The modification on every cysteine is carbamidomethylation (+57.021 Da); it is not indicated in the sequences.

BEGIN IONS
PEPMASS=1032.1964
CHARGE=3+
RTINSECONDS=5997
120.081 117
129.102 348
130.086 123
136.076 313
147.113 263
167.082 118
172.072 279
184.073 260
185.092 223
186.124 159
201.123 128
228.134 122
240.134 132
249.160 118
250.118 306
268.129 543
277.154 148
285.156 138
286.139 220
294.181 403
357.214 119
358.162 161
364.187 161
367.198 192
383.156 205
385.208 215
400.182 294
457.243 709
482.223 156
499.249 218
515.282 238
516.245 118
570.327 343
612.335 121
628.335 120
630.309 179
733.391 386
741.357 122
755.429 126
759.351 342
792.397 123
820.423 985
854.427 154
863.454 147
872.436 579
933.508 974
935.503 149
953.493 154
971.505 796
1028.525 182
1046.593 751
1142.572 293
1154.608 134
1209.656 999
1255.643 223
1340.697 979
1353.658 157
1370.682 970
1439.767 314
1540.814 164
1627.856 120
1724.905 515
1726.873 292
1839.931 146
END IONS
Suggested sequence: TN(deam)GKIDELVGNLDPSTVMYLISYIYFK
Estimated confidence: probable, 95%
Chemical formula: C143H220N30O44S; Precursor error: +1.7 ppm; Matched intensity: 86%; Bond coverage: 22 of 26; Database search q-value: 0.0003; Protein: Thyroxine-binding globulin (LOC127375470, A0A8P4KNY5); Organism: Dicentrarchus labrax; Neutral mass: 3093.567 Da
Fragment ions: 120.081: immonium F, 129.102: y1-H2O, 130.086: y1-NH3, 136.076: immonium Y, 147.113: y1, 167.082: internal PS-H2O, 172.072: internal GN, 185.092: internal PS, 186.124: internal GK, 201.123: internal TV, 228.134: internal NL, 268.129: internal PST-H2O, 277.154: y2-NH3, 285.156: internal GNL, 286.139: internal PST, 294.181: y2, 357.214: internal KID, 358.162: internal IDE, 364.187: internal ISY, 367.198: y5++, 385.208: internal PSTV, 400.182: internal GNLD, 457.243: y3, 515.282: b5, 516.245: internal PSTVM, 570.327: y4, 628.335: b12++, 630.309: b6, 733.391: y5, 759.351: b7, 820.423: y6, 854.427: b8-H2O, 872.436: b8, 933.508: y7, 953.493: b9-H2O, 971.505: b9, 1028.525: b10, 1046.593: y8, 1142.572: b11, 1209.656: y9, 1255.643: b12, 1340.697: y10, 1353.658: b13-NH3, 1370.682: b13, 1439.767: y11, 1540.814: y12, 1627.856: y13, 1724.905: y14, 1839.931: y15

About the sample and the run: Material from Dicentrarchus labrax was analysed. Sample details: material: blood serum. Digestion enzyme: trypsin. Mass spectrometer: Orbitrap Exploris 480.